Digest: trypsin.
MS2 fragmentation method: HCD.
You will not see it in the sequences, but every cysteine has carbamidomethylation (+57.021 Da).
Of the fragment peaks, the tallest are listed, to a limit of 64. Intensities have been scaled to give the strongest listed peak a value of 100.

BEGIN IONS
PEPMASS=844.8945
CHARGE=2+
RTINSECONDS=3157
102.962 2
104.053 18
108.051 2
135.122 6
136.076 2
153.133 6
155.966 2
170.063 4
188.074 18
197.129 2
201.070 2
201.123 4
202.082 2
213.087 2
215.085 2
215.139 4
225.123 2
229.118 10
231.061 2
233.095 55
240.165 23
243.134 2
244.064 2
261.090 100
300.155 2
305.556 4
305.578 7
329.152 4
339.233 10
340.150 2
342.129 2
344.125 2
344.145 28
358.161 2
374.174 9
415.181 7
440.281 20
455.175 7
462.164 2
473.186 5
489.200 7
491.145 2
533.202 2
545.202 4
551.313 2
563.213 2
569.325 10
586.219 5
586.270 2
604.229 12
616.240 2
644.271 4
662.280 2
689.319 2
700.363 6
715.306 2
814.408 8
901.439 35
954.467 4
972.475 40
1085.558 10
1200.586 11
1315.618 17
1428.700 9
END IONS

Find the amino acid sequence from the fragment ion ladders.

The precursor at m/z 844.8945, charge 2+, has a neutral mass of 1687.774 Da.

y series, read from the C-terminus, starting from water plus a proton (19.018):
y1 153.133: +134.115 = K(+6.02)
y2 240.165: +87.032 = S
y3 339.233: +99.068 = V
y4 440.281: +101.048 = T
y5 569.325: +129.044 = E
y6 700.363: +131.038 = M
y7 814.408: +114.045 = N
y8 901.439: +87.031 = S
y9 972.475: +71.036 = A
y10 1085.558: +113.083 = L/I
y11 1200.586: +115.028 = D
y12 1315.618: +115.032 = D
y13 1428.700: +113.082 = L/I
Mass difference, last y ion to MH+: 260.08 = a gap consistent with E + M

Beginning at a proton (1.007), read the b ions from the N-terminus:
b2 261.090: +260.083 = a gap consistent with E + M
b3 374.174: +113.084 = L/I
b4 489.200: +115.026 = D
b5 604.229: +115.029 = D

So far the sequence reads [gap 260.083]LDDLASNMETVSK[Label:13C(6)], with masses in place of the unread parts. Read L as L or I.

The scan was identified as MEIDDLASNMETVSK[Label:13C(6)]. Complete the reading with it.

- ME: calculated 260.083, observed 260.083
Total: 1687.774 Da calculated, 1687.774 Da from the precursor.

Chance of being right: 99%
Fragment matches: 261.090 = b2 | 233.095 = a2 | 972.475 = y9 | 901.439 = y8 | 344.145 = internal-IDD | 240.165 = y2 | 440.281 = y4 | 104.053 = immonium M | 1315.618 = y12 | 604.229 = b5 | 1200.586 = y11 | 569.325 = y5 | 1085.558 = y10 | 339.233 = y3 | 229.118 = internal-ID | 1428.700 = y13 | 374.174 = b3 | 814.408 = y7 | 489.200 = b4 | 415.181 = internal-DDLA | 700.363 = y6 | 153.133 = y1 | 135.122 = y1-H2O | 473.186 = internal-EIDD | 586.219 = b5-H2O | 215.139 = internal-EI-CO | 954.467 = y9-H2O | 201.123 = internal-TV | 340.150 = internal-EID-H2O | 358.161 = internal-EID | 243.134 = internal-EI | 202.082 = internal-SN | 300.155 = internal-DLA | 462.164 = internal-SNME | 551.313 = y5-H2O | 231.061 = internal-DD | 225.123 = internal-EI-H2O